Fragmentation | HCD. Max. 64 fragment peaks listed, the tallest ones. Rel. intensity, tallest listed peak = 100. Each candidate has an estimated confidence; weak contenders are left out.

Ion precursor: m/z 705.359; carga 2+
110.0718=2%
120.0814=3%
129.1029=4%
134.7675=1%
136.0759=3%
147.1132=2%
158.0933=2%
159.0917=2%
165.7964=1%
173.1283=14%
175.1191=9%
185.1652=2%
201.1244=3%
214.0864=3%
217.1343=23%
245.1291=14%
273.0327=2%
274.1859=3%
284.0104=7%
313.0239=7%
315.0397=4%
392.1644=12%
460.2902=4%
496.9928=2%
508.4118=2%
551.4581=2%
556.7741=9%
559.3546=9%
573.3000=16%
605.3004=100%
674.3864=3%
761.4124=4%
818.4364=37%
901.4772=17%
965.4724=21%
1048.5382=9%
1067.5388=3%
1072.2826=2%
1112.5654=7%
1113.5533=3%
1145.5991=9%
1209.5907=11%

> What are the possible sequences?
{"SIPFM[+15.9949]GSDVSVVR": 0.99}

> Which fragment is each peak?
175.12 = y1, 274.19 = y2, 460.29 = y4, 559.35 = y5, 674.39 = y6, 761.41 = y7, 818.44 = y8, 965.47 = y9, 556.77 = y10++, 1209.59 = y11, 605.30 = y11++, 201.12 = b2, 158.09 = y1-NH3, 901.48 = y9-CH4SO, 1048.54 = y10-CH4SO, 1145.60 = y11-CH4SO, 573.30 = y11-CH4SO++, 173.13 = a2, 217.13 = internal PF-CO, 245.13 = internal PF, 392.16 = internal PFM[+15.9949], 120.08 = immonium F

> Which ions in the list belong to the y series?
y1, y2, y4, y5, y6, y7, y8, y9, y10 and y11.

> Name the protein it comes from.
Saccharopine dehydrogenase-like oxidoreductase (SCCPDH, Q8NBX0), residues 245 to 257.

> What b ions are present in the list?
b2.

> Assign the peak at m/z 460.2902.
The peak at m/z 460.2902 is the ion y4, which here means the last 4 residues (SVVR), charge 1+.